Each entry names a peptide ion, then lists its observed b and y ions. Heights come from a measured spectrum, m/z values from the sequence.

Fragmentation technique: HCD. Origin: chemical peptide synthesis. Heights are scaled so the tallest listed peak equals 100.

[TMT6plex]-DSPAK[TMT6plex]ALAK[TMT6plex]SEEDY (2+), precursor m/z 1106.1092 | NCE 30
1015.572 <100> <b13²⁺>
934.014 <85> <y13²⁺>
785.500 <30> <b9²⁺>
345.197 <24> <b1>
893.538 <23> <b11²⁺>
958.059 <22> <b12²⁺>
890.498 <17> <y12²⁺>
957.577 <12> <b5>
432.229 <11> <b2>
829.016 <11> <b10²⁺>
999.483 <9> <y6>
1070.520 <8> <y7>
1141.698 <8> <b7>
1254.641 <6> <y9>
1183.604 <5> <y8>
1212.735 <5> <b8>
600.319 <3> <b4>
806.453 <3> <y10²⁺>
571.353 <2> <b7²⁺>
606.871 <2> <b8²⁺>
841.972 <1> <y11²⁺>
1867.021 <1> <y13>

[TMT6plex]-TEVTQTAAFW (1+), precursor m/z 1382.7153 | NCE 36
460.260 <100> <b2>
559.329 <53> <b3>
788.435 <53> <b5>
889.483 <45> <b6>
660.377 <41> <b4>
960.520 <36> <b7>
331.218 <22> <b1>
1031.557 <20> <b8>
205.097 <3> <y1>
352.166 <2> <y2>

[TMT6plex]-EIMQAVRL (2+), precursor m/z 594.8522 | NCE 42
731.396 <100> <b4>
603.337 <97> <b3>
359.213 <81> <b1>
802.433 <79> <b5>
472.297 <78> <b2>
717.408 <44> <y6>
830.492 <29> <y7>
901.501 <19> <b6>
586.367 <12> <y5>
288.203 <10> <y2>
529.305 <10> <b7²⁺>
387.271 <6> <y3>
458.309 <6> <y4>
132.102 <5> <y1>

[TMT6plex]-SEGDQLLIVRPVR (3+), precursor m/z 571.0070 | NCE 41
618.293 <100> <b4>
746.352 <79> <b5>
175.119 <68> <y1>
547.364 <43> <y9²⁺>
371.240 <41> <y3>
859.436 <30> <b6>
503.266 <20> <b3>
446.245 <17> <b2>
633.388 <12> <y11²⁺>
972.520 <11> <b7>
317.202 <10> <b1>
370.250 <7> <y6²⁺>
626.410 <7> <y5>
739.494 <7> <y6>
768.951 <7> <b12²⁺>
852.578 <6> <y7>
426.793 <5> <y7²⁺>
483.335 <5> <y8²⁺>
697.909 <5> <y12²⁺>
313.708 <4> <y5²⁺>
670.890 <4> <b10²⁺>
527.341 <3> <y4>
264.174 <2> <y4²⁺>
274.187 <2> <y2>
604.877 <2> <y10²⁺>
965.662 <2> <y8>
1085.604 <2> <b8>
1184.672 <1> <b9>

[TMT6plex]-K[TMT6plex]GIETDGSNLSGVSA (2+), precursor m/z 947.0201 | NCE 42
680.877 <100> <b9²⁺>
623.856 <51> <b8²⁺>
580.340 <47> <b7²⁺>
177.087 <29> <y2>
587.428 <26> <b1>
644.450 <16> <b2>
1102.651 <14> <b6>
886.576 <12> <b4>
737.419 <11> <b10²⁺>
757.534 <9> <b3>
1360.747 <9> <b9>
1159.672 <5> <b7>
1246.704 <4> <b8>
780.935 <3> <b11²⁺>
809.446 <3> <b12²⁺>
987.624 <3> <b5>

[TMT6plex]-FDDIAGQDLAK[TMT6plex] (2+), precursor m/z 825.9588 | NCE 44
607.292 <100> <b3>
376.276 <38> <y1>
492.266 <30> <b2>
560.397 <21> <y3>
447.313 <18> <y2>
720.377 <18> <b4>
1091.521 <15> <b8>
791.414 <12> <b5>
377.239 <11> <b1>
675.424 <7> <y4>
860.504 <7> <y6>
848.435 <6> <b6>
931.541 <6> <y7>
976.494 <4> <b7>
1044.625 <3> <y8>
803.482 <2> <y5>
1159.652 <2> <y9>
1204.605 <2> <b9>

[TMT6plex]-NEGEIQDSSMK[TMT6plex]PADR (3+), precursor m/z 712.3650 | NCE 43
175.119 <100> <y1>
659.320 <53> <b4>
458.236 <34> <y4>
344.213 <33> <b1>
473.256 <23> <b2>
530.277 <20> <b3>
560.803 <13> <y8²⁺>
772.404 <11> <b5>
290.146 <6> <y2>
1015.489 <5> <b7>
900.462 <3> <b6>
1120.598 <3> <y8>
361.183 <2> <y3>
408.250 <2> <y5²⁺>
473.771 <2> <y6²⁺>
517.287 <2> <y7²⁺>
815.494 <2> <y5>
1102.521 <2> <b8>
1189.553 <2> <b9>

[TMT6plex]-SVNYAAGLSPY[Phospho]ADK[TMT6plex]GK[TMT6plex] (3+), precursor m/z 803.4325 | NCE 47
530.314 <100> <b3>
317.202 <89> <b1>
693.377 <51> <b4>
416.271 <40> <b2>
433.297 <38> <y2>
764.414 <33> <b5>
376.276 <27> <y1>
892.473 <26> <b7>
395.781 <23> <y3²⁺>
835.451 <16> <b6>
790.555 <12> <y3>
658.854 <5> <y7²⁺>
1005.557 <4> <b8>
488.813 <3> <y5²⁺>
976.619 <3> <y5>
1092.589 <3> <b9>
453.295 <2> <y4²⁺>
905.582 <2> <y4>

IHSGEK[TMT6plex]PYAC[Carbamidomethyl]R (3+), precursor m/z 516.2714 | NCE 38
648.832 <100> <y9²⁺>
251.150 <23> <b2>
605.316 <22> <y8²⁺>
175.119 <10> <y1>
666.303 <9> <y5>
512.284 <8> <y6²⁺>
338.182 <3> <b3>
571.314 <3> <b8²⁺>
717.362 <3> <y10²⁺>
335.150 <2> <y2>
576.805 <2> <y7²⁺>

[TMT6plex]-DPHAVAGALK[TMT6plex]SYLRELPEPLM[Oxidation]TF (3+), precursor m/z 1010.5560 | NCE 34
345.197 <100> <b1>
650.346 <11> <b4>
1203.681 <11> <b18²⁺>
267.134 <10> <y2>
579.309 <10> <b3>
624.306 <8> <y5>
749.414 <8> <b5>
1090.633 <8> <b16²⁺>
166.086 <7> <y1>
709.930 <7> <b10²⁺>
325.677 <6> <b4²⁺>
820.451 <6> <b6>
414.169 <5> <y3>
1034.091 <5> <b15²⁺>
290.158 <4> <b3²⁺>
442.250 <4> <b2>
1343.235 <4> <y22²⁺>
375.211 <3> <b5²⁺>
439.240 <3> <b7²⁺>
474.759 <3> <b8²⁺>
850.401 <3> <y7>
891.519 <3> <b13²⁺>
1190.661 <3> <y19²⁺>
1308.749 <3> <b20²⁺>
410.729 <2> <b6²⁺>
753.446 <2> <b11²⁺>
834.977 <2> <b12²⁺>
877.473 <2> <b7>
948.510 <2> <b8>
1061.594 <2> <b9>
969.570 <1> <b14²⁺>
1252.207 <1> <b19²⁺>